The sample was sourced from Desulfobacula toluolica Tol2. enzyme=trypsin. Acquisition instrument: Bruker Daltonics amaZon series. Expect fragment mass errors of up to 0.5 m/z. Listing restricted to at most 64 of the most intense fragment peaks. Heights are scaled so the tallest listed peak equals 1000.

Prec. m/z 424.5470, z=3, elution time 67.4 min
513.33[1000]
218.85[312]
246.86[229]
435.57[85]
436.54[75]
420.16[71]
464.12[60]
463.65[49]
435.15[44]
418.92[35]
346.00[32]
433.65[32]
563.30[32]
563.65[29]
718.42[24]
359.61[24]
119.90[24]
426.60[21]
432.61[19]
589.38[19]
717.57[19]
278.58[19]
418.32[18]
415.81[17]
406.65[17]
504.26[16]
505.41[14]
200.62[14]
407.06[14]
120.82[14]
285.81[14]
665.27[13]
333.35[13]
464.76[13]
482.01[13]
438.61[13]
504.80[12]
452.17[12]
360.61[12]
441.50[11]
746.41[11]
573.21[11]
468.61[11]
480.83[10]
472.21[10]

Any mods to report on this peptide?
No, none to report.

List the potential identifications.
- FVVDKEFMEK (confidence 98%)

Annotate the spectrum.
513.33 = y8^2; 218.85 = a2; 246.86 = b2; 463.65 = y7^2; 346.00 = b3; 718.42 = b6; 359.61 = b6^2

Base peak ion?
m/z 513.33 = y8^2; the last 8 residues (VDKEFMEK), charge 2+.

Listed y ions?
y7 and y8.

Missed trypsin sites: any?
The enzyme failed to cut after K5, giving a count of 1.

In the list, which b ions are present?
b2, b3 and b6.